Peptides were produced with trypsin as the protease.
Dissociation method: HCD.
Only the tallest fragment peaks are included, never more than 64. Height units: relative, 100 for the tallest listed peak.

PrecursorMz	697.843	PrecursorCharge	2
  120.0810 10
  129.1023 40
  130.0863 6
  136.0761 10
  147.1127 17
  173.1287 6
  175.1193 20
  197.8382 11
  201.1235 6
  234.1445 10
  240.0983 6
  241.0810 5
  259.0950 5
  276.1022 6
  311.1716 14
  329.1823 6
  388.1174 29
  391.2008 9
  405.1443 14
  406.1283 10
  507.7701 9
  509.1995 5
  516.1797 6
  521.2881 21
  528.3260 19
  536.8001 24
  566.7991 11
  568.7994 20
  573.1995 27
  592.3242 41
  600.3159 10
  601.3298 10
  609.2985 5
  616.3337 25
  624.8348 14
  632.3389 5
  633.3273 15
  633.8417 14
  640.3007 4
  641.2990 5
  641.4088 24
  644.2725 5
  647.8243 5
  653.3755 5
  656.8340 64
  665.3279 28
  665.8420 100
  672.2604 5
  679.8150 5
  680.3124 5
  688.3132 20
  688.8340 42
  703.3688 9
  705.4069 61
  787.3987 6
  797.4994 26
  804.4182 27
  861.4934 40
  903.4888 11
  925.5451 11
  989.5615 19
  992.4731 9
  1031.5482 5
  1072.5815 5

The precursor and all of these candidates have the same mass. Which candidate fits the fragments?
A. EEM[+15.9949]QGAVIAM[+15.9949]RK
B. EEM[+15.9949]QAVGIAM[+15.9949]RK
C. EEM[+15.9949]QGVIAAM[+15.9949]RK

EEM[+15.9949]QGVIAAM[+15.9949]RK, listed as C.

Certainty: confident
Peaks accounted for: 665.8420 prec-CH4SO++, 705.4069 y6, 688.8340 prec-H2O++, 592.3242 y5, 129.1023 y1-H2O, 861.4934 y8, 388.1174 b3-H2O, 573.1995 b5-H2O, 797.4994 y8-CH4SO, 641.4088 y6-CH4SO, 536.8001 y10-CH4SO++, 521.2881 y4, 568.7994 y10++, 528.3260 y5-CH4SO, 989.5615 y9, 147.1127 y1, 633.3273 y11++, 405.1443 int(EM[+15.9949]Q), 406.1283 b3, 130.0863 y1-NH3, 516.1797 b4-H2O, 241.0810 b2-H2O, 259.0950 b2, 672.2604 b6-H2O